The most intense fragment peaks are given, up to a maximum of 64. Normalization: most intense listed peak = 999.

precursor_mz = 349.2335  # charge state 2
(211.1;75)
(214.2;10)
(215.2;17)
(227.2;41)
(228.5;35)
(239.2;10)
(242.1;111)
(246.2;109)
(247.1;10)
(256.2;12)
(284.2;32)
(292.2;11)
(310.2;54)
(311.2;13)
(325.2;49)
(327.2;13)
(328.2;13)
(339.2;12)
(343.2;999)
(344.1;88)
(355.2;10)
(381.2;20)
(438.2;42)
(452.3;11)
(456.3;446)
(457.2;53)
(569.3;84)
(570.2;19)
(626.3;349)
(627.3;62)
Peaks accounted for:
  242.1 b3
  246.2 y2
  325.2 y3-18
  343.2 y3
  438.2 y4-18
  456.3 y4
  457.2 y4 13C
  569.3 y5
  570.2 y5 13C
  626.3 y6
  627.3 y6 13C
Peptide matches:
  AGILPVK	99%
Modifications: none | Theoretical neutral mass: 696.4534 Da | Share of listed intensity explained: 83% | Cleavages seen: 5 of 6 | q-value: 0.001 | Source protein: Uncharacterized isomerase YfhB (yfhB, O31570) | Protein positions: 102-108

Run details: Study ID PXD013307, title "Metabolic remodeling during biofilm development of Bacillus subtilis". This sample is of Bacillus subtilis subsp. subtilis NCIB 3610 = ATCC 6051 = DSM 10 origin. Experimental condition: strain: NCIB 3610; material: pellicle biofilm cells; time: 28 h. The digest was prepared with trypsin. Fragmentation by HCD. MS2 resolution: low (0.5 m/z tolerance).